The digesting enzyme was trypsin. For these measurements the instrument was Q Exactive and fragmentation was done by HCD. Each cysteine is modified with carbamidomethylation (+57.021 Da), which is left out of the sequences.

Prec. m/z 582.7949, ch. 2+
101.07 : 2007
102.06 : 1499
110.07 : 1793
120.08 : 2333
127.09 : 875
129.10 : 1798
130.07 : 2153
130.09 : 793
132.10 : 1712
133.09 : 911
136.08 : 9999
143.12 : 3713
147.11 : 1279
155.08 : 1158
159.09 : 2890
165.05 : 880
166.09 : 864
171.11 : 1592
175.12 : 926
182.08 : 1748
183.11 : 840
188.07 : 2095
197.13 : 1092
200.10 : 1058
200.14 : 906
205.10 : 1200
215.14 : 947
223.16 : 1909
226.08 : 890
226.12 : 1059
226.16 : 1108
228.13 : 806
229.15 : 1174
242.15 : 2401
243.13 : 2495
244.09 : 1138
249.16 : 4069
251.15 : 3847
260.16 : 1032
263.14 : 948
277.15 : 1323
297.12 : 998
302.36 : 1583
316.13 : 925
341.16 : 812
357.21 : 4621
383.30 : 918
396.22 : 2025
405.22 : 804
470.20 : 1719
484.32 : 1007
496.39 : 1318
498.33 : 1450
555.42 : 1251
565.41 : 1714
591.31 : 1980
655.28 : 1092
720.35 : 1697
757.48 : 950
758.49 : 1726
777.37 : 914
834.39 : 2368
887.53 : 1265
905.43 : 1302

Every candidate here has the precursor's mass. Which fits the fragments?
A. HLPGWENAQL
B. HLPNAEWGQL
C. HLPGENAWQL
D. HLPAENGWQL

Answer A: HLPGWENAQL. Per candidate, the matched b and y ions number 8 for A, 4 for B, 5 for C and 4 for D.

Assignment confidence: 99%
Fragment assignments: Imm-Q at 101.07; Imm-E at 102.06; Imm-H at 110.07; y_1 at 132.10; Imm-W at 159.09; a_2 at 223.16; y_2-18 at 242.15; y_2-17 at 243.13; b_2 at 251.15; y_2 at 260.16; int PGW at 341.16; b_4 at 405.22; int PGWE at 470.20; b_5 at 591.31; int PGWENA at 655.28; b_6 at 720.35; b_7 at 834.39; b_8 at 905.43